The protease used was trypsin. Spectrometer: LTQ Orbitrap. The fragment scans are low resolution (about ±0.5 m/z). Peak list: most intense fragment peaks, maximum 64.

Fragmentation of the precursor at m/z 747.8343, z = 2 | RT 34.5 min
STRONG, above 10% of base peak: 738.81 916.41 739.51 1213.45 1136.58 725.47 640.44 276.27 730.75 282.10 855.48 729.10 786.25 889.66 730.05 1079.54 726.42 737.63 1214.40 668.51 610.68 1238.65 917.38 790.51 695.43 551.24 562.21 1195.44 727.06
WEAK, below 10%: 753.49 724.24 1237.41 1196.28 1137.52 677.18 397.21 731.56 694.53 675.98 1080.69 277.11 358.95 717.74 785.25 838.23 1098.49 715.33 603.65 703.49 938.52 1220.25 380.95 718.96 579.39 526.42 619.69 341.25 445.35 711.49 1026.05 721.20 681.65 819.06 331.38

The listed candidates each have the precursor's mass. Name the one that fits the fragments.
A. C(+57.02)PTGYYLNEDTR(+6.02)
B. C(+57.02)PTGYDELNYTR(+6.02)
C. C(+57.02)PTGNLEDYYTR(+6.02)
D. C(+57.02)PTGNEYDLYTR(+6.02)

Candidate A: C(+57.02)PTGYYLNEDTR(+6.02). Looking at matched b and y ions, we get 15 for A, 11 for B, 8 for C and 8 for D.

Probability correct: 0.99
Peak labels: 282.10 y2, 341.25 b3-H2O, 397.21 y3, 526.42 y4, 551.24 a5, 579.39 b5, 640.44 y5, 724.24 b6-H2O, 738.81 precursor-H2O(2+), 753.49 y6, 855.48 b7, 916.41 y7, 917.38 y7 13C, 1079.54 y8, 1080.69 y8 13C, 1098.49 b9, 1136.58 y9, 1137.52 y9 13C, 1195.44 b10-H2O, 1196.28 b10-H2O 13C, 1213.45 b10, 1214.40 b10 13C, 1237.41 y10